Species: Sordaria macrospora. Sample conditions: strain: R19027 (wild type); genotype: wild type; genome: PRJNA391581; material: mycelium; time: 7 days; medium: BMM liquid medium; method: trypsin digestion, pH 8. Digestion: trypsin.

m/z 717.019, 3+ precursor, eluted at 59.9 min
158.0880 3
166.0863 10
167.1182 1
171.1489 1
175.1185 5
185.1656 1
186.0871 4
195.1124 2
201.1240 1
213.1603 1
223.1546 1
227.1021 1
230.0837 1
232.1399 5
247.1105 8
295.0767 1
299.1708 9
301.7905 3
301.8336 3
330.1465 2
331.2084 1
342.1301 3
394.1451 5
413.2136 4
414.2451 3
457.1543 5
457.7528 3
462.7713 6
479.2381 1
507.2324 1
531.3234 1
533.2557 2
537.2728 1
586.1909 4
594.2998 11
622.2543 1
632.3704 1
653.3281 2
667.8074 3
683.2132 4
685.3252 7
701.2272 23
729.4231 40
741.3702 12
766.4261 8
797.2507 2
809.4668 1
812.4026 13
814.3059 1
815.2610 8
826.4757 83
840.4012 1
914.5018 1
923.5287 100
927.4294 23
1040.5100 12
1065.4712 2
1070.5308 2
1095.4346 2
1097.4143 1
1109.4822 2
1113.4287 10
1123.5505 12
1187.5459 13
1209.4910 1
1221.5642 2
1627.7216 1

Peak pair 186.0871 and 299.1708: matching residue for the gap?
Delta = 113.0837; match: leucine or isoleucine (L/I) (residue mass 113.0841).

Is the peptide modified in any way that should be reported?
No modification to report.

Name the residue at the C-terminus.
Arginine (R)

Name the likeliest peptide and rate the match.
1. NAINPEDDEDLPPPTAALTR, 99%

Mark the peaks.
{"167.1182": "int PP-CO", "175.1185": "y1", "186.0871": "b2", "195.1124": "int PP", "227.1021": "int PE", "299.1708": "b3", "342.1301": "int PED", "413.2136": "b4", "457.1543": "int PEDD", "531.3234": "y5", "632.3704": "y6", "701.2272": "int PEDDED", "729.4231": "y7", "826.4757": "y8", "923.5287": "y9", "1113.4287": "b10", "1209.4910": "b11-NH3"}
Likely co-fragmented peptide: VM[Oxidation]M[Oxidation]LDAFGGFASR/2 at m/z 717.33, with b2 247.1105, b3 394.1451, b4 507.2324, y5 537.2728, y6 594.2998, b5 622.2543, y7 741.3702, y8 812.4026, y9 927.4294, y10 1040.5100, y11 1187.5459